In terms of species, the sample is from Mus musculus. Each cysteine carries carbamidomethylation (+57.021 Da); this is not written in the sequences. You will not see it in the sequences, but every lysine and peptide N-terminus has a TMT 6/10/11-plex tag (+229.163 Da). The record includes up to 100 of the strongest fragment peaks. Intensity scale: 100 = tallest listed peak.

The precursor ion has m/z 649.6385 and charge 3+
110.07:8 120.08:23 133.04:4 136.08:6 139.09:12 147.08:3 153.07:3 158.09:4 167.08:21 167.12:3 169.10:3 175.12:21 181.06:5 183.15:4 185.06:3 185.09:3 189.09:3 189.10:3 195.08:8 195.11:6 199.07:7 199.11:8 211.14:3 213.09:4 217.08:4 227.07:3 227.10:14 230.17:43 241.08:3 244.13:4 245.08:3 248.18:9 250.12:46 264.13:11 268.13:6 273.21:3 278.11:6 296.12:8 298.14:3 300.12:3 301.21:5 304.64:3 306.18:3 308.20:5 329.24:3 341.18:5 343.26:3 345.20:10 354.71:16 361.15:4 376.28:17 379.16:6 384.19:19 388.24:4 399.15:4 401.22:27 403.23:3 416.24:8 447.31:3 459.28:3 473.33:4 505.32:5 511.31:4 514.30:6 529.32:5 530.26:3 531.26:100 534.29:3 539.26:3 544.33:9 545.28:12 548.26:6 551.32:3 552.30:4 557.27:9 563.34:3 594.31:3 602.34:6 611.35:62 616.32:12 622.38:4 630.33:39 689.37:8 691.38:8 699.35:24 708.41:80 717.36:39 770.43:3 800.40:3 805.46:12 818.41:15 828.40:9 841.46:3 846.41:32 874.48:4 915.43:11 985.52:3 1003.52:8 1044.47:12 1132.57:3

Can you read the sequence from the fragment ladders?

With a charge of 3+, the precursor at m/z 649.6385 amounts to 1945.894 Da as a neutral molecule.

Beginning at water plus a proton (19.018), read the y ions from the C-terminus:
y1 175.12: +156.10 = R
y3 401.22: +226.10 = perhaps E + P (order unknown)
y4 514.30: +113.08 = L/I
y5 611.35: +97.05 = P
y6 708.41: +97.06 = P
y7 805.46: +97.05 = P
Mass difference, last y ion to MH+: 1141.44 = an open gap

The b series goes from the N-terminus, and its starting value is a proton (1.007):
b1 345.20: +344.19 = D with the terminal +229.16
b2 416.24: +71.04 = A
b3 531.26: +115.02 = D
b4 630.33: +99.07 = V
b5 717.36: +87.03 = S
b6 846.41: +129.05 = E

b 846.41 plus y 805.46 differs from the neutral mass plus two protons by 296.04 = an open gap

The steps fix DADVSE[296.04]PPPL[226.10]R, where a mass stands for residues that they leave open. L stands for leucine or isoleucine, which have the same mass.

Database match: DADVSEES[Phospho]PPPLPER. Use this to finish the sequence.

Gap 296.04 -> ES[Phospho] (296.041)
Gap 226.10 -> PE (226.095)
Calculated mass 1945.887 Da; observed 1945.894 Da.

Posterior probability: 99%
What each peak is: y1-NH3 (158.09); internal-PP-CO (167.12); y1 (175.12); internal-PL-CO (183.15); internal-SE-CO (189.09); internal-PP (195.11); internal-SE-H2O (199.07); internal-PE-CO (199.11); internal-PL (211.14); internal-SE (217.08); internal-PE (227.10); cleaved tag (230.17); y5^2+ (306.18); internal-PPL (308.20); b1 (345.20); y6^2+ (354.71); y3-NH3 (384.19); a2 (388.24); y3 (401.22); y7^2+ (403.23); b2 (416.24); y4 (514.30); b3 (531.26); internal-PPLPE (534.29); a4 (602.34); y5 (611.35); b4 (630.33); a5 (689.37); y6-NH3 (691.38); b5-H2O (699.35); y6 (708.41); b5 (717.36); y7 (805.46); a6 (818.41); b6-H2O (828.40); b6 (846.41); y8-H3PO4 (874.48); y9-H3PO4 (1003.52); b8-H3PO4 (1044.47); y10-H3PO4 (1132.57)